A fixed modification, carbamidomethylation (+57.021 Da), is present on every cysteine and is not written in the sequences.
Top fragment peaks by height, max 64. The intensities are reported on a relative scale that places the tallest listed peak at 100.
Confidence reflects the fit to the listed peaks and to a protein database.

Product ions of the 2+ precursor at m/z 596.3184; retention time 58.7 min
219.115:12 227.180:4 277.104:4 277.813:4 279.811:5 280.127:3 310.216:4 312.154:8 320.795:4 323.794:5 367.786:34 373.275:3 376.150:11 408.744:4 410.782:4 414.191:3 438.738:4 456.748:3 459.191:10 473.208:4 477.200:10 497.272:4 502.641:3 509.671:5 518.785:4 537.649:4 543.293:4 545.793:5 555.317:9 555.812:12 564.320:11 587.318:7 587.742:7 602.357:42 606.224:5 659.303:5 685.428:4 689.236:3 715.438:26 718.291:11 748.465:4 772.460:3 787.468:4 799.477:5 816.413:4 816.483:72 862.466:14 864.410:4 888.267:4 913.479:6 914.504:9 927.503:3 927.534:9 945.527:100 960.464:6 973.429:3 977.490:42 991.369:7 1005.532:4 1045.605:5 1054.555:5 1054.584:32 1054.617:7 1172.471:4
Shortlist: {"M(+15.99)VETLSNLLR": 0.90}
Modified residues: oxidation on M1 | Error: -8.9 ppm | Explained intensity: 48% | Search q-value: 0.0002 | Protein match: DNA ligase (LIG1, A0A3S5ZPU0) | Location: 457-466 | Organism: Bos taurus
Peak annotations: 602.357: y5, 715.438: y6 +L, 816.483: y7 +T, 408.744: y7++, 945.527: y8 +E, 376.150: b3 +M(+15.99)VE, 477.200: b4 +T, 927.503: y8-H2O, 312.154: b3-CH4SO, 459.191: b4-H2O, 659.303: b6-H2O, 219.115: a2, 564.320: precursor-CH4SO++, 587.318: precursor-H2O++

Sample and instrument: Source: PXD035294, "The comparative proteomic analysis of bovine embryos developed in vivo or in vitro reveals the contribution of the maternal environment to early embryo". The material is from Bos taurus. The study compares the proteome of bovine embryos developed in vivo (recovered from superovulated, inseminated donors) with embryos produced in vitro, to assess the maternal contribution to early development. Pools of 4 grade-1 embryos at five stages (4-6 cell, 8-12 cell, morula, compact morula, blastocyst) were analysed by label-free quantitative nanoLC-MS/MS, with 3-4 pools per origin and stage. Protein digestion was performed with trypsin. For these measurements the instrument was timsTOF.